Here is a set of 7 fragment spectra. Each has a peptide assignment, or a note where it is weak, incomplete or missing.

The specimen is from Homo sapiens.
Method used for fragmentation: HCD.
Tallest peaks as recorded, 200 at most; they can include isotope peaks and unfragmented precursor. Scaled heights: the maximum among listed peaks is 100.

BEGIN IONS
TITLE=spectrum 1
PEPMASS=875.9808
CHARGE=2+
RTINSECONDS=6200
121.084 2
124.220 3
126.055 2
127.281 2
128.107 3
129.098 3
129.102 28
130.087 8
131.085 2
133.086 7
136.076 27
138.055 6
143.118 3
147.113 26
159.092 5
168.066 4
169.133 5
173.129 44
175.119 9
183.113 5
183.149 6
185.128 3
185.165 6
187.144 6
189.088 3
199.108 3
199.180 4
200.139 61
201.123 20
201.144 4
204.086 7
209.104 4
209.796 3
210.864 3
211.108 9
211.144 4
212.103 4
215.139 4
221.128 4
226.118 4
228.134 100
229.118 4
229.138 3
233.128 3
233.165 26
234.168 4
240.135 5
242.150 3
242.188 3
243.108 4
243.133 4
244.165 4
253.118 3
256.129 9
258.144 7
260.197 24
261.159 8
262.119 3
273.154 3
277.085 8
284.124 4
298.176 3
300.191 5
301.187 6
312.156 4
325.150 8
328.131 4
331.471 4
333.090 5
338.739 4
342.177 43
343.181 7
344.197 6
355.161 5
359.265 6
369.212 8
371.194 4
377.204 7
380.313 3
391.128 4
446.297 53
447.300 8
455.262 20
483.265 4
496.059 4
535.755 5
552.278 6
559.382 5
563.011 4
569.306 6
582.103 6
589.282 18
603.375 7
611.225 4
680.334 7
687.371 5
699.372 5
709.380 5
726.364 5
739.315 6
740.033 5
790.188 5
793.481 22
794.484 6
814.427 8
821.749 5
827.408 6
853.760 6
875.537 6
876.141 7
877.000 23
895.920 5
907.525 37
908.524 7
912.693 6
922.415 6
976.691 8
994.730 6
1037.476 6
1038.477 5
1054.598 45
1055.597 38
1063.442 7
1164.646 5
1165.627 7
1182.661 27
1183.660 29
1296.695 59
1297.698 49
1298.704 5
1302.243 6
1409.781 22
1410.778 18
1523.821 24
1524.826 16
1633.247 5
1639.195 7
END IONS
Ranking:
1. NLNLNQFNSFISVIK - 0.99
Elemental formula: C80H127N21O23; Matched intensity: 67%; Backbone bonds with an ion: 12 of 14; Protein match: SCY1-like protein 2 (SCYL2, Q6P3W7); Position in protein: 582-596; Taxon: Homo sapiens; Observed mass: 1749.947 Da
Explained peaks:
- y1-H2O, 129.102
- y1-NH3, 130.087
- y1, 147.113
- IS-CO internal, 173.129
- IS-H2O internal, 183.113
- a2, 200.139
- IS internal, 201.123
- a2 isotope, 201.144
- b2-NH3, 211.108
- b2, 228.134
- b2 isotope, 229.138
- FI-CO internal, 233.165
- FI-CO internal isotope, 234.168
- y2-H2O, 242.188
- NQ internal, 243.108
- y2, 260.197
- FI internal, 261.159
- FN internal, 262.119
- ISV internal, 300.191
- b3-NH3, 325.150
- b3, 342.177
- b3 isotope, 343.181
- y3, 359.265
- y4, 446.297
- y4 isotope, 447.300
- b4, 455.262
- b5-NH3, 552.278
- y5, 559.382
- b5, 569.306
- b6-NH3, 680.334
- y7, 793.481
- y7 isotope, 794.484
- b7-NH3, 827.408
- y8, 907.525
- y8 isotope, 908.524
- y9, 1054.598
- y9 isotope, 1055.597
- y10-H2O, 1164.646
- y10-NH3, 1165.627
- y10, 1182.661
- y10 isotope, 1183.660
- y11, 1296.695
- y11 isotope, 1297.698
- y11 2nd isotope, 1298.704
- y12, 1409.781
- y12 isotope, 1410.778
- y13, 1523.821
- y13 isotope, 1524.826

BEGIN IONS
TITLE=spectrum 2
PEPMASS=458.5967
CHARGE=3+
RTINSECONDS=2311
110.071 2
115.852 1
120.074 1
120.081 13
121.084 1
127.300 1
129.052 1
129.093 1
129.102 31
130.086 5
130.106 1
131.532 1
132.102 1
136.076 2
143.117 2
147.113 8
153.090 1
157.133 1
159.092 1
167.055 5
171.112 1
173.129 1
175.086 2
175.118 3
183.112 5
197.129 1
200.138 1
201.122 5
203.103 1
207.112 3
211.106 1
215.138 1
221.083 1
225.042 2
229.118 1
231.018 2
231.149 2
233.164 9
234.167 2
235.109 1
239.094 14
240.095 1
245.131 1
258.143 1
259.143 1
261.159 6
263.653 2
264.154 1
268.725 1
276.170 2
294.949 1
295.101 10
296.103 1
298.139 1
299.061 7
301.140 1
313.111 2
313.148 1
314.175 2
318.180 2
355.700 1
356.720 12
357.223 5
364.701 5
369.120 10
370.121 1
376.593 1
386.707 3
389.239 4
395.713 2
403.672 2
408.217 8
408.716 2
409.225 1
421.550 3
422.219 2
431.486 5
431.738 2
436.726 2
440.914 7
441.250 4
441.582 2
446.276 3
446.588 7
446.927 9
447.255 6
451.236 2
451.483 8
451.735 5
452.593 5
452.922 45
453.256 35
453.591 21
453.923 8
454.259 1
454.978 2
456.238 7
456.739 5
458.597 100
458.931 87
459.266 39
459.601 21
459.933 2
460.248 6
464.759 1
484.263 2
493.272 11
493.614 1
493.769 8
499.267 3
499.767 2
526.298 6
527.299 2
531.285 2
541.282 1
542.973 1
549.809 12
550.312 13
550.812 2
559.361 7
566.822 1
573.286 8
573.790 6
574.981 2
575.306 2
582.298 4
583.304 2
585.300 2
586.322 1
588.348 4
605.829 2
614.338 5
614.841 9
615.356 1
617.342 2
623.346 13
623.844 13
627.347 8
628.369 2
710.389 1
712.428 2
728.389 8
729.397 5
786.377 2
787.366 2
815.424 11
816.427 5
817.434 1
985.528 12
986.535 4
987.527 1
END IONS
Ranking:
1. KFLGLSTTHLEK - 0.99
Elemental formula: C63H104N16O18; Matched intensity: 66%; Backbone bonds with an ion: 9 of 11; Protein match: Toll-like receptor 1 (TLR1, Q15399); Position in protein: 142-153; Taxon: Homo sapiens; Observed mass: 1372.768 Da
Explained peaks:
- H immonium, 110.071
- F immonium, 120.081
- F immonium isotope, 121.084
- y1-H2O, 129.102
- y1-NH3, 130.086
- y1-H2O isotope, 130.106
- LG-CO internal, 143.117
- y1, 147.113
- LG internal, 171.112
- LS-CO internal, 173.129
- LS-H2O internal, 183.112
- LS internal, 201.122
- TT internal, 203.103
- FL-CO internal, 233.164
- FL-CO internal isotope, 234.167
- y2-H2O, 258.143
- FL internal, 261.159
- y4++, 263.653
- y4++ isotope, 264.154
- b2, 276.170
- y5++, 314.175
- FLG internal, 318.180
- y6-H2O++, 355.700
- y6++, 364.701
- y3, 389.239
- y7++, 408.217
- y7++ isotope, 408.716
- b4, 446.276
- precursor-H2O+++, 452.593
- precursor-NH3+++, 452.922
- precursor-NH3+++ isotope, 453.256
- precursor-NH3+++ 2nd isotope, 453.591
- precursor-NH3+++ 3rd isotope, 453.923
- y8-NH3++, 456.238
- y8-NH3++ isotope, 456.739
- precursor+++, 458.597
- precursor+++ isotope, 458.931
- precursor+++ 2nd isotope, 459.266
- precursor+++ 3rd isotope, 459.601
- y8++, 464.759
- b9++, 493.272
- y4, 526.298
- y4 isotope, 527.299
- b5, 559.361
- b11-NH3++, 605.829
- b11++, 614.338
- y11++, 623.346
- y11++ isotope, 623.844
- y5, 627.347
- y6-H2O, 710.389
- y6, 728.389
- y6 isotope, 729.397
- y7, 815.424
- y7 isotope, 816.427
- y7 2nd isotope, 817.434

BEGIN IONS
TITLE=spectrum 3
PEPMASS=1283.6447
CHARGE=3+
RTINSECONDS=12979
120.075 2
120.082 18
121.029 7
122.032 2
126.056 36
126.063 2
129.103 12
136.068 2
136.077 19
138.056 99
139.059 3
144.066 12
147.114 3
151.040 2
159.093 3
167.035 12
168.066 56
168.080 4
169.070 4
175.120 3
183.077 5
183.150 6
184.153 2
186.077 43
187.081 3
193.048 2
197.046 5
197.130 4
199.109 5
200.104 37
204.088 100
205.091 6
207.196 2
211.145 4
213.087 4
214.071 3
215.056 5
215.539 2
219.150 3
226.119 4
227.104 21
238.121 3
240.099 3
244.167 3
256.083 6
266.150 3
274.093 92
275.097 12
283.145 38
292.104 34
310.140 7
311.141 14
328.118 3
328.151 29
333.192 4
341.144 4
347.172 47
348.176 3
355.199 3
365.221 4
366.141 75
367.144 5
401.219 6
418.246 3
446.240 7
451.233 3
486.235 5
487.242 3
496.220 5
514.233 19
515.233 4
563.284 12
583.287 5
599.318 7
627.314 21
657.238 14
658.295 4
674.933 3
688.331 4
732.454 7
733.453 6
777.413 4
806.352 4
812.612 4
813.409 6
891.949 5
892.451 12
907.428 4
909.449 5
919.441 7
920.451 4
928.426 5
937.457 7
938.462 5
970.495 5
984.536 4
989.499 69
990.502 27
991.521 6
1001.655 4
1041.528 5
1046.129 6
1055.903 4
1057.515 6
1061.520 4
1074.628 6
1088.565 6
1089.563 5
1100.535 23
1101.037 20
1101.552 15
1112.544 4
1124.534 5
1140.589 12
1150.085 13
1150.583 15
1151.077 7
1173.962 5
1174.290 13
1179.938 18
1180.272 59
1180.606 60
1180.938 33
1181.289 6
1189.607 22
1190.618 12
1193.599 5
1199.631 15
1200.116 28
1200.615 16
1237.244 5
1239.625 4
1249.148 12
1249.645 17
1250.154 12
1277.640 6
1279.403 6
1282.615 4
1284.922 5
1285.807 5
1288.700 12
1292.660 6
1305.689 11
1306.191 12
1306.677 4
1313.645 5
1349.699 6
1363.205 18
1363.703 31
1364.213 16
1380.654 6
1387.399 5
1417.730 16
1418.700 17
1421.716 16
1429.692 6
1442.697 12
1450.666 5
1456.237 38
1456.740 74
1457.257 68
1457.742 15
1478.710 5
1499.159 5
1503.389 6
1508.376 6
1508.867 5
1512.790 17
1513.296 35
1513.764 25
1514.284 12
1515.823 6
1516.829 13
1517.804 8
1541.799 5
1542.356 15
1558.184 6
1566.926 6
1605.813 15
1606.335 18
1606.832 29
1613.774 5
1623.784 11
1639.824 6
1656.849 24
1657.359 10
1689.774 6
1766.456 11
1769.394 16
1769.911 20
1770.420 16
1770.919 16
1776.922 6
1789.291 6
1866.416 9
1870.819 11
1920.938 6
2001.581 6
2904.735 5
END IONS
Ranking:
1. YFPETWIWDLVVVNSAGVAEVGVTVPDTITEWKAG - 0.60
Observed mass: 3847.912 Da
Explained peaks:
- F immonium, 120.082
- Y immonium, 136.077
- W immonium, 159.093
- a2, 283.145
- b2, 311.141
- b6-H2O, 806.352
- a7, 909.449
- b7-H2O, 919.441
- b7-H2O isotope, 920.451
- b7, 937.457
- b7 isotope, 938.462
- y20-H2O++, 991.521
- y10-NH3, 1100.535
- y33+++, 1180.272
- y33+++ isotope, 1180.606
- y33+++ 2nd isotope, 1180.938
- y24++, 1200.116
- y24++ isotope, 1200.615
- precursor-H2O+++, 1277.640
- y28++, 1456.740
- y29++, 1513.296
- y30++, 1606.335
- y30++ isotope, 1606.832
- y31++, 1656.849
- y31++ isotope, 1657.359
- b16, 1920.938

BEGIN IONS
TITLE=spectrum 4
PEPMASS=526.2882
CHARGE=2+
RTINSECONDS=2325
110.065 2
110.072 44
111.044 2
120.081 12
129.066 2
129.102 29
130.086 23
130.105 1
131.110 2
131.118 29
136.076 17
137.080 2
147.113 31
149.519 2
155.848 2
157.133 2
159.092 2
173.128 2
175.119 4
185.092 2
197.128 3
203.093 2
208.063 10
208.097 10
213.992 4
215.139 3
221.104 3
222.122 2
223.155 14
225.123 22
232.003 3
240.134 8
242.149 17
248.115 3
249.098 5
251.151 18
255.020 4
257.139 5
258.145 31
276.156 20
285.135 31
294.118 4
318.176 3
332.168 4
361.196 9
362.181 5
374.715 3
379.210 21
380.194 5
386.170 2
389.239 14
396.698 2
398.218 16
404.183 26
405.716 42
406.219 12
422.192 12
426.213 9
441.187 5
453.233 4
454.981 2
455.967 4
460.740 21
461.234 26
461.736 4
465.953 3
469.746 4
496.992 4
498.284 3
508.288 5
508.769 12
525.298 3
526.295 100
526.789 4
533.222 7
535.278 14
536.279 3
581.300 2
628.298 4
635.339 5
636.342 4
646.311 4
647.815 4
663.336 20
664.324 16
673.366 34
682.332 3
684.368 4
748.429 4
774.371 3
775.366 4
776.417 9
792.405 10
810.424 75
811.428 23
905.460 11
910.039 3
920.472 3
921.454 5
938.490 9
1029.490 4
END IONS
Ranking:
1. LQHFHIEK - 0.99
Elemental formula: C49H74N14O12; Matched intensity: 65%; Backbone bonds with an ion: 6 of 7; Protein match: Chordin-like protein 1 (CHRDL1, Q9BU40); Position in protein: 386-393; Taxon: Homo sapiens; Observed mass: 1050.562 Da
Explained peaks:
- H immonium, 110.072
- F immonium, 120.081
- y1-H2O, 129.102
- y1-NH3, 130.086
- y1-H2O isotope, 130.105
- y1, 147.113
- HI-CO internal, 223.155
- b2-NH3, 225.123
- b2, 242.149
- HI internal, 251.151
- HF-CO internal, 257.139
- y2-H2O, 258.145
- y2, 276.156
- HF internal, 285.135
- b5++, 332.168
- b3-H2O, 361.196
- b3-NH3, 362.181
- b3, 379.210
- HIE internal, 380.194
- y3, 389.239
- FHI internal, 398.218
- y6++, 405.716
- y6++ isotope, 406.219
- HFH internal, 422.192
- b7++, 453.233
- y7-H2O++, 460.740
- y7-NH3++, 461.234
- y7-NH3++ isotope, 461.736
- y7++, 469.746
- y4-H2O, 508.288
- HFHI internal, 535.278
- HFHI internal isotope, 536.279
- a5, 635.339
- a5 isotope, 636.342
- b5-NH3, 646.311
- b5, 663.336
- y5, 673.366
- a6, 748.429
- b6, 776.417
- y6, 810.424
- y6 isotope, 811.428
- b7, 905.460
- y7-H2O, 920.472
- y7-NH3, 921.454
- y7, 938.490

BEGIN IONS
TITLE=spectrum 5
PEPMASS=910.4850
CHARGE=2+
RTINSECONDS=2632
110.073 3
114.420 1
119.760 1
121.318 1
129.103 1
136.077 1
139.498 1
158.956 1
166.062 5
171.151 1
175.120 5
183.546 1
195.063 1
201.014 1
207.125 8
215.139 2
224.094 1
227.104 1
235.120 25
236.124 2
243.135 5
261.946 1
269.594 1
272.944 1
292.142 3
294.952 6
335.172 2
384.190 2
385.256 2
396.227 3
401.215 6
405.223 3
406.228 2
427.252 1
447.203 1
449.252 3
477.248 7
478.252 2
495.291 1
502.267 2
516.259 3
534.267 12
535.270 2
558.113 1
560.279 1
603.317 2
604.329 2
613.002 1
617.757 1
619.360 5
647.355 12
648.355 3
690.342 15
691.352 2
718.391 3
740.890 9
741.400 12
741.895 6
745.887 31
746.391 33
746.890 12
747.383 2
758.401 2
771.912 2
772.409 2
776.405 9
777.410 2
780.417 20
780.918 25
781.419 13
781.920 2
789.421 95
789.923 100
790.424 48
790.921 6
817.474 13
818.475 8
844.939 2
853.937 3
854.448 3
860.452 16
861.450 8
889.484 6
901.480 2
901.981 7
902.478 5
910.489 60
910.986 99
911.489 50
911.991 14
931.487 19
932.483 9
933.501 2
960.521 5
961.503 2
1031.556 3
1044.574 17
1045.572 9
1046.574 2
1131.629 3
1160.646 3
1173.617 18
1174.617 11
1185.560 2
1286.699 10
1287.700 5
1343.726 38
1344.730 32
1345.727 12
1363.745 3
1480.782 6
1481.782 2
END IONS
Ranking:
1. LEPHGLELAAVSTTPER - 0.99
Elemental formula: C79H130N22O27; Matched intensity: 74%; Backbone bonds with an ion: 15 of 16; Protein match: Nuclear receptor subfamily 2 group E member 1 (NR2E1, Q9Y466); Position in protein: 137-153; Taxon: Homo sapiens; Observed mass: 1818.955 Da
Explained peaks:
- H immonium, 110.073
- y1, 175.120
- PH-CO internal, 207.125
- a2, 215.139
- EP internal, 227.104
- PH internal, 235.120
- PH internal isotope, 236.124
- b2, 243.135
- PHG internal, 292.142
- y3-NH3, 384.190
- y3, 401.215
- PHGL internal, 405.223
- PHGL internal isotope, 406.228
- a4, 449.252
- b4, 477.248
- b4 isotope, 478.252
- y4, 502.267
- b5-H2O, 516.259
- b5, 534.267
- b5 isotope, 535.270
- y5, 603.317
- a6, 619.360
- b6, 647.355
- b6 isotope, 648.355
- y6, 690.342
- y14++, 740.890
- b7, 776.405
- b7 isotope, 777.410
- y15-H2O++, 780.417
- y15-NH3++, 780.918
- y15-NH3++ isotope, 781.419
- y15-NH3++ 2nd isotope, 781.920
- y7, 789.421
- y7 isotope, 790.424
- y16-H2O++, 844.939
- y16++, 853.937
- y8, 860.452
- y8 isotope, 861.450
- b8, 889.484
- precursor-H2O++, 901.480
- precursor-NH3++, 901.981
- precursor-NH3++ isotope, 902.478
- precursor++, 910.489
- precursor++ isotope, 910.986
- precursor++ 2nd isotope, 911.489
- precursor++ 3rd isotope, 911.991
- y9, 931.487
- y9 isotope, 932.483
- b9, 960.521
- b10, 1031.556
- y10, 1044.574
- y10 isotope, 1045.572
- y10 2nd isotope, 1046.574
- y11, 1173.617
- y11 isotope, 1174.617
- y12, 1286.699
- y12 isotope, 1287.700
- y13, 1343.726
- y13 isotope, 1344.730
- y13 2nd isotope, 1345.727
- y14, 1480.782
- y14 isotope, 1481.782

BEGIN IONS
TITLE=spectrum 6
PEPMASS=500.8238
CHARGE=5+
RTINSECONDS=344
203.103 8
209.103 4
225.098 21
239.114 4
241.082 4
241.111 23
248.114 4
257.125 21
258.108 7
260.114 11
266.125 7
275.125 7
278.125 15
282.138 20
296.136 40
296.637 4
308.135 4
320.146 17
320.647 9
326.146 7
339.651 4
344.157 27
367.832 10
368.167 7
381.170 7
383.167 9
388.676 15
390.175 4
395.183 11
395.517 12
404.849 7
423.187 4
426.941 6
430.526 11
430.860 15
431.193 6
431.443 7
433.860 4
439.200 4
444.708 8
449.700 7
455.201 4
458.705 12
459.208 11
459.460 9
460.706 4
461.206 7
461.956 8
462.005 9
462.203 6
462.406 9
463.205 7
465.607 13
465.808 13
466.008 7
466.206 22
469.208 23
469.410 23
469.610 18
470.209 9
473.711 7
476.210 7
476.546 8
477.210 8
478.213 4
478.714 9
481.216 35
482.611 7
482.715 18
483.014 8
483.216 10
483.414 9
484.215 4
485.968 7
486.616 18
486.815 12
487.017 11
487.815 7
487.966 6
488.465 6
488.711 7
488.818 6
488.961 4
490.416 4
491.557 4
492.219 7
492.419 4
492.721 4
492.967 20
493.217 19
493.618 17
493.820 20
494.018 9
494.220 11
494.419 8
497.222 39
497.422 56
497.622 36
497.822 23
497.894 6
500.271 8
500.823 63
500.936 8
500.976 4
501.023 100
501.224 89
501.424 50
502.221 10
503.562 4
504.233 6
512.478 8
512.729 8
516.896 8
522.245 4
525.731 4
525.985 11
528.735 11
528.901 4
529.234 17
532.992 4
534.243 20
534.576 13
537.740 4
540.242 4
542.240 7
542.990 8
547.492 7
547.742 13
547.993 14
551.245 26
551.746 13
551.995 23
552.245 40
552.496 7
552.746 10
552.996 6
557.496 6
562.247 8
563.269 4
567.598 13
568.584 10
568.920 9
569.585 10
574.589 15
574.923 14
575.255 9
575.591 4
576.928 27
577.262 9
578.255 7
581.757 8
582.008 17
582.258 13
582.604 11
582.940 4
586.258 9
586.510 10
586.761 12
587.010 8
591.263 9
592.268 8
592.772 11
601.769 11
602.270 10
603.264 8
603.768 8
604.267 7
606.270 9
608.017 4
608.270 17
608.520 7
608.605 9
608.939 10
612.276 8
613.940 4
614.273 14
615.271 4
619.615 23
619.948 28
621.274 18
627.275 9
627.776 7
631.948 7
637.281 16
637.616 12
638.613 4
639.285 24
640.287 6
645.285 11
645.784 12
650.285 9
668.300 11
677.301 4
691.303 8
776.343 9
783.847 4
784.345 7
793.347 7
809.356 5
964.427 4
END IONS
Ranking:
1. ASHSAHSTHSAHSTHSTHSAHSTH - 0.99
Elemental formula: C100H146N40O37; Matched intensity: 55%; Backbone bonds with an ion: 20 of 23; Protein match: ATP-dependent RNA helicase DHX15 (DHX15, O43143); Position in protein: 79-102; Taxon: Homo sapiens; Observed mass: 2499.083 Da
Explained peaks:
- AH internal, 209.103
- SH internal, 225.098
- y2-H2O, 239.114
- y4++, 241.111
- y2, 257.125
- b3-H2O, 278.125
- b3, 296.136
- y6++, 320.146
- y6++ isotope, 320.647
- y3-H2O, 326.146
- b7++, 339.651
- y3, 344.157
- y10+++, 367.832
- y10+++ isotope, 368.167
- b8-H2O++, 381.170
- b4, 383.167
- y7++, 388.676
- b8++, 390.175
- y12+++, 430.526
- y12+++ isotope, 430.860
- y12+++ 2nd isotope, 431.193
- y8++, 439.200
- b9-H2O++, 449.700
- b9++, 458.705
- b9++ isotope, 459.208
- y4-H2O, 463.205
- y22^5, 469.208
- y22^5 isotope, 469.410
- y22^5 2nd isotope, 469.610
- y9-H2O++, 473.711
- y13+++, 476.210
- y13+++ isotope, 476.546
- y4, 481.216
- y9++, 482.715
- y9++ isotope, 483.216
- y23^5, 486.616
- y23^5 isotope, 486.815
- y23^5 2nd isotope, 487.017
- b10-H2O++, 493.217
- precursor-H2O^5, 497.222
- precursor-NH3^5, 497.422
- precursor-NH3^5 isotope, 497.622
- precursor-NH3^5 2nd isotope, 497.822
- precursor^5, 500.823
- precursor^5 isotope, 501.023
- precursor^5 2nd isotope, 501.224
- precursor^5 3rd isotope, 501.424
- b11-H2O++, 528.735
- y15+++, 528.901
- y5-H2O, 534.243
- b11++, 537.740
- y10-H2O++, 542.240
- y10++, 551.245
- y10++ isotope, 551.746
- a6, 563.269
- y16+++, 574.589
- y16+++ isotope, 574.923
- y16+++ 2nd isotope, 575.255
- y16+++ 3rd isotope, 575.591
- b6, 591.263
- y11++, 601.769
- y11++ isotope, 602.270
- b12++, 606.270
- y17+++, 608.270
- y17+++ isotope, 608.605
- y17+++ 2nd isotope, 608.939
- b18+++, 621.274
- y18+++, 637.281
- y18+++ isotope, 637.616
- y6, 639.285
- y6 isotope, 640.287
- y12++, 645.285
- y12++ isotope, 645.784
- b19+++, 650.285
- b14-H2O++, 691.303
- y7, 776.343
- y15-H2O++, 783.847
- y15-H2O++ isotope, 784.345
- y9, 964.427

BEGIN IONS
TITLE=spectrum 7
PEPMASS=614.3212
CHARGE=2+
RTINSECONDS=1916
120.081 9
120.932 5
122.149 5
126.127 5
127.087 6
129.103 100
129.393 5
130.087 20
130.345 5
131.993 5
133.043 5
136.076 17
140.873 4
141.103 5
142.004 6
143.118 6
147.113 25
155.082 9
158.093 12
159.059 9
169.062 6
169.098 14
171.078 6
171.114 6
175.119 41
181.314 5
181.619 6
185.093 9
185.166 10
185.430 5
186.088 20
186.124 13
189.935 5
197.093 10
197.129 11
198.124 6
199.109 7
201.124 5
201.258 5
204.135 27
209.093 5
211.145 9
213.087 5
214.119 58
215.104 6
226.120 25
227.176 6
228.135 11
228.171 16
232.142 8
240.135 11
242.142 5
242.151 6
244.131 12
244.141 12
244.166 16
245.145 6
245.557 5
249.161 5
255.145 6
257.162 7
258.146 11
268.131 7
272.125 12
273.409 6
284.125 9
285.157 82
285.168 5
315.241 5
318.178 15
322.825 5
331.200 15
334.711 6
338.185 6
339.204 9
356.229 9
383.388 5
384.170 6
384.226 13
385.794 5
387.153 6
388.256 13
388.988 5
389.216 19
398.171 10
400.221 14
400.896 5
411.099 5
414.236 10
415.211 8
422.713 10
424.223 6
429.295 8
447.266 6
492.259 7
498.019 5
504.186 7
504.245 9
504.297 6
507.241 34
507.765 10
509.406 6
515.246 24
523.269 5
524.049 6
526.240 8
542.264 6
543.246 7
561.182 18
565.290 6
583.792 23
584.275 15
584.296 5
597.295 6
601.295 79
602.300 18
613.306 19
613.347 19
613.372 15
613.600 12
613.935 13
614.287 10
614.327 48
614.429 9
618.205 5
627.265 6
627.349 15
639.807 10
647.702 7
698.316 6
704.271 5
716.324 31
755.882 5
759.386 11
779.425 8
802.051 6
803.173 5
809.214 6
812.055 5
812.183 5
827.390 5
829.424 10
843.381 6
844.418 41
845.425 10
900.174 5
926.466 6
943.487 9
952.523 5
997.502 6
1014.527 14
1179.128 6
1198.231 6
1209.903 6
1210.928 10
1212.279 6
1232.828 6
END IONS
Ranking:
1. VNAVKDPDANGK - 0.99
Elemental formula: C51H86N16O19; Matched intensity: 39%; Backbone bonds with an ion: 10 of 11; Protein match: NADH dehydrogenase [ubiquinone] 1 alpha subcomplex subunit 9, mitochondrial (NDUFA9, Q16795); Position in protein: 250-261; Taxon: Homo sapiens; Observed mass: 1226.628 Da
Explained peaks:
- y1-H2O, 129.103
- y1-NH3, 130.087
- y1, 147.113
- a2, 186.124
- b2-NH3, 197.093
- y2, 204.135
- b2, 214.119
- a3, 257.162
- b3-NH3, 268.131
- PDA internal, 284.125
- b3, 285.157
- y3, 318.178
- a4, 356.229
- b4, 384.226
- y4, 389.216
- PDAN internal, 398.171
- AVKD internal, 414.236
- y8++, 422.713
- y5, 504.245
- y10++, 507.765
- y6-NH3, 584.275
- y6, 601.295
- y6 isotope, 602.300
- b6, 627.349
- y7-H2O, 698.316
- y7, 716.324
- y8-NH3, 827.390
- y8, 844.418
- y8 isotope, 845.425
- y9-NH3, 926.466
- y9, 943.487
- y10-NH3, 997.502
- y10, 1014.527